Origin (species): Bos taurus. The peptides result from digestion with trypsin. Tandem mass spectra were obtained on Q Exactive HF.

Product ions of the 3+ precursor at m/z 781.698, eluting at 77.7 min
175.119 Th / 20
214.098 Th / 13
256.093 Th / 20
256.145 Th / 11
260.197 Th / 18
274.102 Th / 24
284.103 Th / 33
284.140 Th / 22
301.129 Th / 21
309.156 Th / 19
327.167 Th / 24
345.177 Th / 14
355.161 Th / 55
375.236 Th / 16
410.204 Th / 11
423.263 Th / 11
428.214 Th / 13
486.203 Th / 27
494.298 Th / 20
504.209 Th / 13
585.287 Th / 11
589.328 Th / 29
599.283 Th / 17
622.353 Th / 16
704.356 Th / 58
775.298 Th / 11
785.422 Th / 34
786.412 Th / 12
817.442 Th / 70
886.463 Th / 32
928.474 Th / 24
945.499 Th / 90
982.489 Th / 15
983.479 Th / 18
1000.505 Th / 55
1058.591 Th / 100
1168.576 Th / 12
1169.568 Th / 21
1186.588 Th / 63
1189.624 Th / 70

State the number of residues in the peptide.
20 residues in total.

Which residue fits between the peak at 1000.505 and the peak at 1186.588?
The residue matching the gap of 186.083 is tryptophan (W), residue mass 186.079.

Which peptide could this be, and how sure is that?
WNSSGEGGPWVWNTYQAYLK
Estimated confidence: 99%

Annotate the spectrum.
256.093 internal SGE-H2O, 260.197 y2, 274.102 internal SGE, 284.103 b2-NH3, 301.129 b2, 423.263 y3, 494.298 y4, 585.287 y9-NH3++, 622.353 y5, 775.298 b8, 785.422 y6, 886.463 y7, 982.489 y8-H2O, 983.479 y8-NH3, 1000.505 y8, 1168.576 y9-H2O, 1169.568 y9-NH3, 1186.588 y9

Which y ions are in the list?
y2, y3, y4, y5, y6, y7, y8 and y9.